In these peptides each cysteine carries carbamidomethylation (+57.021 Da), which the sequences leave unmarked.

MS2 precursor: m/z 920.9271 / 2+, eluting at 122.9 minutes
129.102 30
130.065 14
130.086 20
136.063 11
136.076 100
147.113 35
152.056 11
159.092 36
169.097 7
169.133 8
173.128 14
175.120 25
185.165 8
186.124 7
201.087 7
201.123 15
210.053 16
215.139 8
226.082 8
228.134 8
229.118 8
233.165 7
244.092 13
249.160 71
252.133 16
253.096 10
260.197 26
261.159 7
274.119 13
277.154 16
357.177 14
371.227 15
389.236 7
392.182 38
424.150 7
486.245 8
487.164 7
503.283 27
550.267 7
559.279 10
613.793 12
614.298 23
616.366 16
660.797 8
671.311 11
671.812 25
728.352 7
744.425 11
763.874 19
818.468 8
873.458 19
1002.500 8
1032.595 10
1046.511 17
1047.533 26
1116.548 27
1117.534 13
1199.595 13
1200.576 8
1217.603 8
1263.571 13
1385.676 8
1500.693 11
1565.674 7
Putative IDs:
1. YLDWM[Oxidation]NEEQLNELK: 0.99
PTMs: oxidation on M5
Molecular formula: C81H121N19O28S
Monoisotopic mass: 1839.8349 Da
Precursor mass error: +2.6 ppm
Intensity explained: 59%
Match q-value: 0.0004
Protein match: Nematode polyprotein allergen related, post-translationnally cleaved, the diverse 14.5 kDa cleavage products bind lipids and retinol (164.6 kD) (Npa-1) (npa-1, G5EF32)
Organism: Caenorhabditis elegans
Residues whose order the peaks leave open: Y1-L2
Peak identities: 147.113 -> y_1, 260.197 -> y_2, 389.236 -> y_3, 503.283 -> y_4, 616.366 -> y_5, 744.425 -> y_6, 873.458 -> y_7, 1002.500 -> y_8, 1116.548 -> y_9, 1263.571 -> y_10, 277.154 -> b_2, 392.182 -> b_3, 129.102 -> y_1-H2O, 130.086 -> y_1-NH3, 371.227 -> y_3-H2O, 550.267 -> y_9-NH3++, 1199.595 -> y_10-CH4SO, 1385.676 -> y_11-CH4SO, 1500.693 -> y_12-CH4SO, 249.160 -> a_2, 201.123 -> int LD-CO, 226.082 -> int NE-H2O, 228.134 -> int LN, 229.118 -> int LD, 244.092 -> int NE, 357.177 -> int LNE, 136.076 -> imm Y, 159.092 -> imm W

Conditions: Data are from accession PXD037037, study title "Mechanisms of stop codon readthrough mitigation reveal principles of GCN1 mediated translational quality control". The study covers Caenorhabditis elegans and Homo sapiens. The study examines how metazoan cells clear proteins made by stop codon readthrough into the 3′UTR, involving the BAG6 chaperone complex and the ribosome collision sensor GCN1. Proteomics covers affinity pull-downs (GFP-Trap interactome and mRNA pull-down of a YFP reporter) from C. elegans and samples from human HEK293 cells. The enzyme used for digestion was trypsin. The fragmentation method was HCD, and the measurements were made on Q Exactive HF.